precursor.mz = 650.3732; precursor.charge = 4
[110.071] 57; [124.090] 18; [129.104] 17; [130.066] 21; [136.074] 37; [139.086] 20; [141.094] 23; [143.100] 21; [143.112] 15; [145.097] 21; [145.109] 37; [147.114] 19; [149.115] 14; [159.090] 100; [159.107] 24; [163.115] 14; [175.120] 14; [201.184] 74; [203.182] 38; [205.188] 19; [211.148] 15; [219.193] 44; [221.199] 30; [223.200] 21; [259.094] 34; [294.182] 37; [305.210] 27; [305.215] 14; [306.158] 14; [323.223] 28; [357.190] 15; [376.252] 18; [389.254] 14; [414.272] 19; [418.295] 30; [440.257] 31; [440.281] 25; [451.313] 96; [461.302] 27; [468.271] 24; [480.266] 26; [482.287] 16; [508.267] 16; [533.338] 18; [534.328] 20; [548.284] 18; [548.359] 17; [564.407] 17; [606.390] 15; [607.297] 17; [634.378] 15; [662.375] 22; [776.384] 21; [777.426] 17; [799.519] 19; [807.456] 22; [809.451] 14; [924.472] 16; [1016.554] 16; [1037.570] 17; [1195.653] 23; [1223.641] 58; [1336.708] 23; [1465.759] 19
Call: (itraq8)-RPPGGPGGGGELENTLQLIK(itraq8)
Probability correct: 0.90
PTMs: an iTRAQ 8-plex tag on the N-terminus and an iTRAQ 8-plex tag on K20
Elemental formula: C100[13C]14H192N32[15N]2O34
Precursor error: -4.4 ppm
Neutral mass: 2597.464 Da
Residues the ladder does not order: P2-G9, G10-E11, N14-L18
Fragment annotation: 451.313 -> y1, 564.407 -> y2, 461.302 -> b1, 1037.570 -> b9, 1223.641 -> b11, 1336.708 -> b12, 1465.759 -> b13, 305.210 -> cleaved tag

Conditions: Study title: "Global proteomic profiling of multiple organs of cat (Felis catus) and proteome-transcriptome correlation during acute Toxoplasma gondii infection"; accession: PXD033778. Sample species: Felis catus. The sample: time: 7 days post-infection. Proteins were subjected to digestion with trypsin. Measurements were performed with TripleTOF 5600 as the instrument.